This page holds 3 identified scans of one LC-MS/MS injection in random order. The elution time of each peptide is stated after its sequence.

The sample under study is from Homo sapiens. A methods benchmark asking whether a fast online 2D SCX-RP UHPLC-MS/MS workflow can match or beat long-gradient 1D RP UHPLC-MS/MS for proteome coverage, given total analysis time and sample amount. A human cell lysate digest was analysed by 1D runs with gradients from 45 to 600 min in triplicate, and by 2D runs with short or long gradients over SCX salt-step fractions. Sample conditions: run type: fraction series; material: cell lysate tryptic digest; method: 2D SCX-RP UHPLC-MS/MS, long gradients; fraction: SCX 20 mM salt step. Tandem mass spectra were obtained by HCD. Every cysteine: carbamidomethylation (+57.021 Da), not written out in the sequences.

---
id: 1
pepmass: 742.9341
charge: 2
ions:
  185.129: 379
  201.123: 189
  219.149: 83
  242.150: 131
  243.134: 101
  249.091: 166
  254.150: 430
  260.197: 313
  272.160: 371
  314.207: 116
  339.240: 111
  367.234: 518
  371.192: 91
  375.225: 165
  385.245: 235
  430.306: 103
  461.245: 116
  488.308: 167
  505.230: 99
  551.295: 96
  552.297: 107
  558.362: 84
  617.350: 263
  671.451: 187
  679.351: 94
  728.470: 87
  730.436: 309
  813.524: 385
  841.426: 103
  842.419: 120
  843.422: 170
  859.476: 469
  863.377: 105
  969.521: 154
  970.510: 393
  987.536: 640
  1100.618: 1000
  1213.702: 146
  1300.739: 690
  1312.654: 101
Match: AISILQQ[+0.9840]IELDLK
Confidence in the match: 0.99
Ions assigned: 260.197 -> y2, 375.225 -> y3, 488.308 -> y4, 617.350 -> y5, 730.436 -> y6, 859.476 -> y7, 987.536 -> y8, 1100.618 -> y9, 1213.702 -> y10, 1300.739 -> y11, 185.129 -> b2, 272.160 -> b3, 385.245 -> b4, 969.521 -> y8-H2O, 970.510 -> y8-NH3, 254.150 -> b3-H2O, 367.234 -> b4-H2O, 201.123 -> int(IS), 242.150 -> int(LQ), 243.134 -> int(Q[+0.9840]I), 314.207 -> int(ISI), 371.192 -> int(LQQ[+0.9840])
Eluted at 161.7 min

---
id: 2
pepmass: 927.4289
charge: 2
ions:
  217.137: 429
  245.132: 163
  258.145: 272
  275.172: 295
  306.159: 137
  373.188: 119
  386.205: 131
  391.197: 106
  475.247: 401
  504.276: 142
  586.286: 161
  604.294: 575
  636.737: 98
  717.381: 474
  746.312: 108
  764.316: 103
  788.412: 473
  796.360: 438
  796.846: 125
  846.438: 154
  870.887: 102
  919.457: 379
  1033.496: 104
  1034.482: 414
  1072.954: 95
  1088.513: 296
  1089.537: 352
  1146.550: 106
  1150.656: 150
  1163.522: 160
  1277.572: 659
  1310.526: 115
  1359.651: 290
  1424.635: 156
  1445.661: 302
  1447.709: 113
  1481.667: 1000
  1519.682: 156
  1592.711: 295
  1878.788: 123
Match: LMQGFNEDMAIEAQ[+0.9840]QK
Confidence in the match: 0.95
Ions assigned: 275.172 -> y2, 475.247 -> y4, 604.294 -> y5, 717.381 -> y6, 788.412 -> y7, 919.457 -> y8, 1034.482 -> y9, 1163.522 -> y10, 1277.572 -> y11, 1424.635 -> y12, 1481.667 -> y13, 870.887 -> y15^2, 245.132 -> b2, 373.188 -> b3, 258.145 -> y2-NH3, 386.205 -> y3-H2O, 586.286 -> y5-H2O, 1592.711 -> y14-NH3, 796.360 -> y14-H2O^2, 796.846 -> y14-NH3^2, 217.137 -> a2
Eluted at 97.1 min

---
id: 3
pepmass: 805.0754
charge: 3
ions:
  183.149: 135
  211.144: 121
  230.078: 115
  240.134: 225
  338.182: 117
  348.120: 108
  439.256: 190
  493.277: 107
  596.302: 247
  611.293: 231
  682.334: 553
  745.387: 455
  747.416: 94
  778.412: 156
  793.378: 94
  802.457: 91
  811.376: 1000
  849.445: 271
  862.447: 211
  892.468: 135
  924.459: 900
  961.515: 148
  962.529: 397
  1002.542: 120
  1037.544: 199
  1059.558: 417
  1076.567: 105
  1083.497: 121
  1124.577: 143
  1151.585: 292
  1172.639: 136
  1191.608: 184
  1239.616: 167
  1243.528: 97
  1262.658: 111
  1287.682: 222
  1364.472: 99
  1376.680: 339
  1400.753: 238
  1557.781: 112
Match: [-17.0265]-QKPGVGLDAINDANLLEACIYR
Confidence in the match: 0.99
Ions assigned: 338.182 -> y2, 611.293 -> y4, 682.334 -> y5, 811.376 -> y6, 924.459 -> y7, 1037.544 -> y8, 1151.585 -> y9, 240.134 -> b2, 493.277 -> b5, 778.412 -> b8, 849.445 -> b9, 962.529 -> b10, 1076.567 -> b11, 1191.608 -> b12, 596.302 -> b12^2, 1376.680 -> b14, 745.387 -> b15^2, 230.078 -> int(ND)
Eluted at 142.1 min